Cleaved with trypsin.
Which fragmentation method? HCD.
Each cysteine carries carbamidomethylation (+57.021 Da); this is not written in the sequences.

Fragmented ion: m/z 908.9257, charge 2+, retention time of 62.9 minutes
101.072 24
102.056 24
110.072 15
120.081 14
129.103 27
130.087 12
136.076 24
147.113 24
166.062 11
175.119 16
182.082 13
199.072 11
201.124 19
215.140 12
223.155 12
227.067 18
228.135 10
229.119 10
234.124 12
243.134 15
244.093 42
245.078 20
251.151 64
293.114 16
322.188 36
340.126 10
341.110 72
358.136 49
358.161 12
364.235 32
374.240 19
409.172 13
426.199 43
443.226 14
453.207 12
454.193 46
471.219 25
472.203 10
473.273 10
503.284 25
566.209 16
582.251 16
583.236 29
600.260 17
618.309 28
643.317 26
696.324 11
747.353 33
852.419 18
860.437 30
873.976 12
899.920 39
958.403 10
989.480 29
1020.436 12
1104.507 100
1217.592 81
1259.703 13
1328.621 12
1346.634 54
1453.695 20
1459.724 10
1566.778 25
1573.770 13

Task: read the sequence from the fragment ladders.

The 2+ precursor at m/z 908.9257 corresponds to a neutral mass of 1815.837 Da.

y series, read from the C-terminus, starting from water plus a proton (19.018):
y1 147.113: +128.095 = K
y3 374.240: +227.127 = a gap (could be A + R, or L/I + N, or Q + V, in either order)
y4 503.284: +129.044 = E
y5 618.309: +115.025 = D
y6 747.353: +129.044 = E
y7 860.437: +113.084 = L/I
y8 989.480: +129.043 = E
y9 1104.507: +115.027 = D
y10 1217.592: +113.085 = L/I
y11 1346.634: +129.042 = E
y12 1459.724: +113.090 = L/I
y13 1573.770: +114.046 = N
MH+ exceeds the last y ion by 243.07, corresponding to a gap (could be D + Q, or E + N, in either order)

b-ion series, N-terminus onward, starting at 1.007 (a proton):
b2 244.093: +243.086 = a gap (could be D + Q, or E + N, or G + W, in either order)
b3 358.136: +114.043 = N
b4 471.219: +113.083 = L/I
b5 600.260: +129.041 = E

Putting the steps together: [243.086 Da]NLELDELEDE[227.127 Da]K. This is not a full sequence. L is written for L/I.

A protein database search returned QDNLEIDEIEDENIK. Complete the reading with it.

Gap 243.086 -> QD (243.086)
Gap 227.127 -> NI (227.127)
Its calculated mass is 1815.837 Da, and the precursor gives 1815.837.

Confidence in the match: near certain, 99%
Fragment annotation: y9 1104.507, y10 1217.592, b3-NH3 341.110, y11 1346.634, b3 358.136, b4-NH3 454.193, b2 244.093, precursor-H2O^2+ 899.920, y6 747.353, y7 860.437, b5-NH3 583.236, y8 989.480, y5 618.309, y1-H2O 129.103, y4 503.284, b4 471.219, y1 147.113, Imm-E 102.056, a1 101.072, internal DE 245.078, internal ID-CO 201.124, y3 374.240, b2-NH3 227.067, b5 600.260, b5-H2O 582.251, internal LE 243.134, a4 443.226, y13 1573.770, y1-NH3 130.087, b4-H2O 453.207, internal LE-CO 215.140, internal EID 358.161, y11-H2O 1328.621, b6-NH3 696.324, y12 1459.724, internal ID 229.119, b3-H2O 340.126, internal DNLE 472.203, internal NL 228.135